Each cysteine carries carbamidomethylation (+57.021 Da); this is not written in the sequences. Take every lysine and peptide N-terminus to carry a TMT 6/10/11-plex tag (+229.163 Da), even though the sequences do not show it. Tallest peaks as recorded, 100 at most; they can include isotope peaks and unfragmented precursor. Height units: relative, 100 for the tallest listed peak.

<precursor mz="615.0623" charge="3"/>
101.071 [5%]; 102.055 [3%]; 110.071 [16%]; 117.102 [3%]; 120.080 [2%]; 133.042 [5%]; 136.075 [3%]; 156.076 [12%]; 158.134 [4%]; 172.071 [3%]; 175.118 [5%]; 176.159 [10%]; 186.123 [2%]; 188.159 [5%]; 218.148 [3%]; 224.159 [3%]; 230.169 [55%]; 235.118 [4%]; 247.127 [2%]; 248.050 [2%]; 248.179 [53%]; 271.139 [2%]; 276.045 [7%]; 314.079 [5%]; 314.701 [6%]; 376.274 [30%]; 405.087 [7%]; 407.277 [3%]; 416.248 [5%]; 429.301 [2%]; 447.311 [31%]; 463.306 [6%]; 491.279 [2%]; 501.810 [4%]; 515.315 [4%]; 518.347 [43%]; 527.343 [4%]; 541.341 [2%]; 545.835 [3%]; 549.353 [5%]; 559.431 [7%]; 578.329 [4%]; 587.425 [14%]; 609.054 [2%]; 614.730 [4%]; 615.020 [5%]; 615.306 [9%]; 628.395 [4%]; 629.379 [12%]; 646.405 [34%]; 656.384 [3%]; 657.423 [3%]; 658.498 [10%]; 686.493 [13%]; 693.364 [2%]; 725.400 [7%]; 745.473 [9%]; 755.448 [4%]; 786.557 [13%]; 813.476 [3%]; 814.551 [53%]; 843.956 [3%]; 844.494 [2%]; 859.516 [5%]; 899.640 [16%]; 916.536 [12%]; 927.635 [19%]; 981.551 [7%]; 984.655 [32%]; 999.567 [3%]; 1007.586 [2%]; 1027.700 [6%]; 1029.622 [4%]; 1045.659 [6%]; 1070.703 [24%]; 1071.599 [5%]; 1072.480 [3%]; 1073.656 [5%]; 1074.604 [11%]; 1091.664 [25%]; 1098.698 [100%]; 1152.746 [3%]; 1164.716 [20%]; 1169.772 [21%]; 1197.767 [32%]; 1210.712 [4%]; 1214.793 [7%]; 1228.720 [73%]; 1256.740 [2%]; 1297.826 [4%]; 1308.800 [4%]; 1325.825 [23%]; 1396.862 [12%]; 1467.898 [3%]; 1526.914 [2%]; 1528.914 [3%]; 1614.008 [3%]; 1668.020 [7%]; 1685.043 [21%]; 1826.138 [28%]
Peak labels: 376.274: y1, 447.311: y2, 224.159: y2^2+, 518.347: y3, 646.405: y4, 745.473: y5, 859.516: y6, 916.536: y7, 1029.622: y8, 515.315: y8^2+, 1256.740: y10, 587.425: b1, 686.493: b2, 814.551: b3, 927.635: b4, 984.655: b5, 1098.698: b6, 1197.767: b7, 1325.825: b8, 1396.862: b9, 1467.898: b10, 429.301: y2-H2O, 628.395: y4-H2O, 629.379: y4-NH3, 541.341: b6-NH3^2+, 1308.800: b8-NH3, 559.431: a1, 658.498: a2, 786.557: a3, 899.640: a4, 1070.703: a6, 1169.772: a7, 1297.826: a8, 609.054: p-H2O^3+, 172.071: internal GN, 271.139: internal GNV, 101.071: imm(Q), 230.169: cleaved tag
Best match: KVQLGNVQAAK
ID confidence: confident
Modified residues: only the fixed ones
Elemental formula: C74[13C]12H150N19[15N]3O21
Theoretical neutral mass: 1842.1660 Da
Explained intensity: 58%
Backbone bonds with an ion: 10 of 10
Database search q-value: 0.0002
Observed mass: 1842.165 Da
Order not shown by the fragments: none

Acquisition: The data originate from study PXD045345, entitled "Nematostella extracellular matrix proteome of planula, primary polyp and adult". The sample was sourced from Nematostella vectensis. The digestion used trypsin. The instrument used was Q Exactive.